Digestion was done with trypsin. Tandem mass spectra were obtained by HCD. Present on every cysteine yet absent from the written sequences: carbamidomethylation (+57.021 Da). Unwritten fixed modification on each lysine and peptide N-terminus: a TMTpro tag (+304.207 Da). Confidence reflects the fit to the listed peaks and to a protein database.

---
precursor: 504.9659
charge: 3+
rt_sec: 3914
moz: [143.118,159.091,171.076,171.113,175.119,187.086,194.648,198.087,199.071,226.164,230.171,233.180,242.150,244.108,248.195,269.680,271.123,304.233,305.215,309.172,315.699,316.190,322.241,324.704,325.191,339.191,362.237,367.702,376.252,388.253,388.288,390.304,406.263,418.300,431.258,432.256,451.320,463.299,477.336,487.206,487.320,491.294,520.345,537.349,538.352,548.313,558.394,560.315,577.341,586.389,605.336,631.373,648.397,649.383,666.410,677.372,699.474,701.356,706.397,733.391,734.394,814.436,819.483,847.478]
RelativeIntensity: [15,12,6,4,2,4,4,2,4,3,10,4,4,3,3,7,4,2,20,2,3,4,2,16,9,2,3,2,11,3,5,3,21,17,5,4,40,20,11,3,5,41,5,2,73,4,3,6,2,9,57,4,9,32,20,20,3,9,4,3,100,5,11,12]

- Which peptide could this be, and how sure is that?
  WWGLQSK
Confidence in the match: firm

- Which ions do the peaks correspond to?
  m/z 451.320: y1
m/z 226.164: y1²⁺
m/z 538.352: y2
m/z 269.680: y2²⁺
m/z 666.410: y3
m/z 491.294: b1
m/z 677.372: b2
m/z 734.394: b3
m/z 847.478: b4
m/z 520.345: y2-H2O
m/z 648.397: y3-H2O
m/z 324.704: y3-H2O²⁺
m/z 819.483: y5-NH3
m/z 463.299: a1
m/z 649.383: a2
m/z 706.397: a3
m/z 143.118: internal-GL-CO
m/z 171.113: internal-GL
m/z 242.150: internal-LQ
m/z 244.108: internal-WG
m/z 159.091: immonium W
m/z 305.215: intact tag

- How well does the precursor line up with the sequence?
  The m/z calculates to 504.9655, so the error is +0.9 ppm.

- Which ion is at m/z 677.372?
  Ion b2 is the peak at m/z 677.372: the first 2 residues (WW), charge 1+.

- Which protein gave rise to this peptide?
  Phosphatidylinositol transfer protein beta isoform (PITPNB, P48739), residues 202 to 208.

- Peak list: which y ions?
  y1, y2 and y3.